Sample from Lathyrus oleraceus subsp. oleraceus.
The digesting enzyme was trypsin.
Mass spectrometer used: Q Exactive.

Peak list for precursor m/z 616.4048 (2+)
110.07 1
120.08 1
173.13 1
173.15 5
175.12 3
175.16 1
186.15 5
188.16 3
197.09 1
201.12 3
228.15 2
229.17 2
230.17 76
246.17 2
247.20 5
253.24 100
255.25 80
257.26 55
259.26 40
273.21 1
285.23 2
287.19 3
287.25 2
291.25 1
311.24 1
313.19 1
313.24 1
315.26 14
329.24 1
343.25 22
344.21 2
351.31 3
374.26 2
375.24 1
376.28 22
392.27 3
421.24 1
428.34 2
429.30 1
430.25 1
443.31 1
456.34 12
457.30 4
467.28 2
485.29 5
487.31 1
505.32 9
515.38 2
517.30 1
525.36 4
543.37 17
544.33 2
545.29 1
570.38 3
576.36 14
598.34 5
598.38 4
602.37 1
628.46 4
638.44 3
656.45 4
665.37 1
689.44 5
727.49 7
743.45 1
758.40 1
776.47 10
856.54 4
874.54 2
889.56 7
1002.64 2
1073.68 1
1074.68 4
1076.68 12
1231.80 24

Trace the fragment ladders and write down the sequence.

For precursor m/z 616.4048 and charge 2+: neutral mass 1230.795 Da.

Start at 19.018 (water plus a proton) and follow the y series from the C-terminus:
y1 376.28: +357.26 = K(+229.16)
y2 505.32: +129.04 = E
y3 576.36: +71.04 = A
y4 689.44: +113.08 = L/I
y5 776.47: +87.03 = S
y6 889.56: +113.09 = L/I
Spacing between the final y ion and MH+: 342.24 = L/I with the terminal +229.16

For the b series, read from the N-terminus and start from a proton (1.007):
b1 343.25: +342.24 = L/I with the terminal +229.16
b2 456.34: +113.09 = L/I
b3 543.37: +87.03 = S
b4 656.45: +113.08 = L/I
b5 727.49: +71.04 = A
b6 856.54: +129.05 = E
Mass difference, last b ion to MH+ minus H2O: 357.25 = K(+229.16)

Peptide: [+229.1629]-LLSIAEK[+229.1629] | calculated mass: 1230.795 Da. Telling L from I takes more than these masses.

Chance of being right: 0.99
Identified fragments:
m/z 230.17: whole tag
m/z 315.26: a1
m/z 343.25: b1
m/z 376.28: y1
m/z 428.34: a2
m/z 456.34: b2
m/z 487.31: y2-18
m/z 505.32: y2
m/z 515.38: a3
m/z 525.36: b3-18
m/z 543.37: b3
m/z 576.36: y3
m/z 628.46: a4
m/z 638.44: b4-18
m/z 656.45: b4
m/z 689.44: y4
m/z 727.49: b5
m/z 776.47: y5
m/z 856.54: b6
m/z 889.56: y6
m/z 1231.80: precursor